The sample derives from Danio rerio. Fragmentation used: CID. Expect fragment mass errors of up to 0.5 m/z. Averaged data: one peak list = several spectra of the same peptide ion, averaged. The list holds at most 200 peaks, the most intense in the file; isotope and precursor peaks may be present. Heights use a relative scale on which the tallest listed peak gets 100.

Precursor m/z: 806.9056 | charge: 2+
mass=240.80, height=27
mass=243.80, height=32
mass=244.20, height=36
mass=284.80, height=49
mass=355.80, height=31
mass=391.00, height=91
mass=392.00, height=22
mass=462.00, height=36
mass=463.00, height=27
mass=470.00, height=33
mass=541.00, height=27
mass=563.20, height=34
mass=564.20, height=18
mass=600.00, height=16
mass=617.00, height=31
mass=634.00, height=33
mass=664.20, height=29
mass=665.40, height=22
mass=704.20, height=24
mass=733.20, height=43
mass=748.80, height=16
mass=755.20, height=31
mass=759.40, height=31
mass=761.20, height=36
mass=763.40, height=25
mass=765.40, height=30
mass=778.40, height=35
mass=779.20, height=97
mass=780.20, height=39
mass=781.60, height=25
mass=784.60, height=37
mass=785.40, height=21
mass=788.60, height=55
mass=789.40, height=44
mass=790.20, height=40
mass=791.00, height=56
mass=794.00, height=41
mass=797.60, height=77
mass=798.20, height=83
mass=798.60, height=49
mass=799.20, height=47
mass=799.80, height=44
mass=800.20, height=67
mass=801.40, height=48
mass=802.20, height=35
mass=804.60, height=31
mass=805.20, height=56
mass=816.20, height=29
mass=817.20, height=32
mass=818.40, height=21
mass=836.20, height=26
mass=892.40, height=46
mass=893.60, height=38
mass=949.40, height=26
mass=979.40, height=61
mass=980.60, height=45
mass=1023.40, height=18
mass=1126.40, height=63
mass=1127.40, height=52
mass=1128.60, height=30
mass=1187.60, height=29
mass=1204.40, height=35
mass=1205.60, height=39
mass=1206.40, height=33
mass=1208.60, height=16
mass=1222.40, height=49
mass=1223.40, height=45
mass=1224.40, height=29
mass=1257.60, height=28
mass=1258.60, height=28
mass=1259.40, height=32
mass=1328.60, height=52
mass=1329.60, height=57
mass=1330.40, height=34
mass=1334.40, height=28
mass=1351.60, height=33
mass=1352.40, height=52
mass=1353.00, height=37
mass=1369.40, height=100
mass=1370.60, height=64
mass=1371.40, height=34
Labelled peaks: 244.20 is y2 +PK | 391.00 is y3 +F | 462.00 is y4 +A | 563.20 is y5 +T | 664.20 is y6 +T | 779.20 is y7 +D | 892.40 is y8 +L | 979.40 is y9 +S | 1126.40 is y10 +F | 1257.60 is y11 +M | 1328.60 is y12 +A | 284.80 is b3 +NGL | 634.00 is b6 +AMF | 949.40 is b9 +SLD | 1222.40 is b12 +TTA | 1369.40 is b13 +F | 470.00 is b5-NH3 | 704.20 is b7-NH3 | 816.20 is b8-H2O | 797.60 is prec-H2O++ | 392.00 is y3 isotope | 780.20 is y7 isotope | 980.60 is y9 isotope | 1127.40 is y10 isotope | 1223.40 is b12 isotope | 1258.60 is y11 isotope | 1370.60 is b13 isotope
Putative peptide: NGLAMFSLDTTAFPK, probability 99%
Calculated mass: 1611.7967 Da
Explained intensity: 40%